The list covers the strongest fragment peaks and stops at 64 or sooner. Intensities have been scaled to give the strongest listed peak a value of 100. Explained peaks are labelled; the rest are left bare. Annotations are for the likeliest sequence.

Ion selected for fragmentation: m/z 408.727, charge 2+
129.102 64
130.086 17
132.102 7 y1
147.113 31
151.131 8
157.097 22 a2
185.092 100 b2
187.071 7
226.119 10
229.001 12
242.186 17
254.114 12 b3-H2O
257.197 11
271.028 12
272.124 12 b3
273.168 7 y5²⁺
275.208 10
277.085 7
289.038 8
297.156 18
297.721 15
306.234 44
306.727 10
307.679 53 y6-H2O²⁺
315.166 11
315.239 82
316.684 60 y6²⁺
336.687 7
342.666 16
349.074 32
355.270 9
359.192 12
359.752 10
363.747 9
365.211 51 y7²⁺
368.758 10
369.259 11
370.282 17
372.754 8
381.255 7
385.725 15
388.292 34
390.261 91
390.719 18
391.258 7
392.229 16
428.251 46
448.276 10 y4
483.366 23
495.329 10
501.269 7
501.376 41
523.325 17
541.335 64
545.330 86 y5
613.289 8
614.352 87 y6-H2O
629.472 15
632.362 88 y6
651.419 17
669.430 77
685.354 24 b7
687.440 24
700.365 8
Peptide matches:
1. SPSPKTSL	99%
Chemical formula: C35H61N9O13; Theoretical neutral mass: 815.4389 Da; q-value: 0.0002; Protein: Gamma-interferon-inducible protein 16 (IFI16, Q16666); Protein positions: 166-173; Species: Homo sapiens

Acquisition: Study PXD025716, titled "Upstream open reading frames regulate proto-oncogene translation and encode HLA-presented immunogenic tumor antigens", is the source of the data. The specimen is from Homo sapiens. Conditions of this sample: material: CD34-enriched hematopoietic progenitor cells from mobilized blood; clinical group: benign (no hematological malignancy); extract: HLA class I peptides (W6/32 immunoaffinity); method: nano-LC-MS/MS, Orbitrap Fusion Lumos, CID, positive. The peptides were analyzed without enzymatic digestion. Fragmentation used: CID.